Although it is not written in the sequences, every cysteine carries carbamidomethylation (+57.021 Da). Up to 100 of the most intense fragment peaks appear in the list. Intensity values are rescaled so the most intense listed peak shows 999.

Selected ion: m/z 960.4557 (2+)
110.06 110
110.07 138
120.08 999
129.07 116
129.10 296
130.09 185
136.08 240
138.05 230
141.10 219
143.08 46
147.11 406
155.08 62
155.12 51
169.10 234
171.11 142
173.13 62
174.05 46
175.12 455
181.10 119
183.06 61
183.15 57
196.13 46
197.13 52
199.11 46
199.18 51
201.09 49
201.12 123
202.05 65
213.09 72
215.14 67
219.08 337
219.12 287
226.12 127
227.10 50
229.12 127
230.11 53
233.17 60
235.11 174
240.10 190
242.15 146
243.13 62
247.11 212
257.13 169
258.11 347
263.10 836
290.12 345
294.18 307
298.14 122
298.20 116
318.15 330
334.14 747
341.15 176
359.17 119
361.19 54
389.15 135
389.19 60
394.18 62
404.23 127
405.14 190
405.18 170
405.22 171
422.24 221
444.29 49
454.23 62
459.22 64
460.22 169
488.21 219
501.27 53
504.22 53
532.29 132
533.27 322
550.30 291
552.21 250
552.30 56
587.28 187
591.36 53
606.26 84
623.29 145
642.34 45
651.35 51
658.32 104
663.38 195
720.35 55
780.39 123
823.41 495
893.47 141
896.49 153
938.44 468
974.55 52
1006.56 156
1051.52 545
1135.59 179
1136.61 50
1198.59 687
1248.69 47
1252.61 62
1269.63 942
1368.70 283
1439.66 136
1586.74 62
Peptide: FDAAM(ox)VAFLDCLQQFK
P(correct): 99%
Lower-ranked matches: n/a
Modified residues: oxidation on M5
Monoisotopic mass: 1918.8957 Da
Error: +0.6 ppm
Measured neutral mass: 1918.897 Da
Order taken from the database: F1-D2
Fragment assignments: [(120.08, "imm F"), (129.10, "y1-H2O"), (130.09, "y1-NH3"), (143.08, "int AA"), (147.11, "y1"), (171.11, "int VA"), (201.12, "int LD-CO"), (219.08, "int AM(ox)"), (219.12, "int M(ox)V-CO"), (229.12, "int LD"), (235.11, "a2"), (242.15, "int LQ"), (247.11, "int M(ox)V"), (257.13, "int QQ"), (258.11, "int DAA"), (263.10, "b2"), (290.12, "int AAM(ox)"), (294.18, "y2"), (318.15, "int AM(ox)V"), (334.14, "b3"), (389.15, "int LDC"), (404.23, "y3-H2O"), (405.14, "int DAAM(ox)"), (405.18, "b4"), (405.22, "y3-NH3"), (422.24, "y3"), (488.21, "b5-CH4SO"), (532.29, "y4-H2O"), (533.27, "y4-NH3"), (550.30, "y4"), (552.21, "b5"), (587.28, "b6-CH4SO"), (663.38, "y5"), (823.41, "y6"), (938.44, "y7"), (1051.52, "y8"), (1198.59, "y9"), (1252.61, "y10-NH3"), (1269.63, "y10"), (1368.70, "y11")]

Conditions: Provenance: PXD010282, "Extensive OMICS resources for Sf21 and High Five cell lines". The study's record names Spodoptera frugiperda and Trichoplusia ni. Sample conditions: strain: Sf21; material: cells; extract: tryptic peptides, high pH reversed-phase prefractionated; method: MaxQuant Andromeda peak list, HCD FTMS. The proteins had been digested by trypsin. Multiply charged fragments may be listed at their singly charged m/z, since the data were charge-deconvoluted.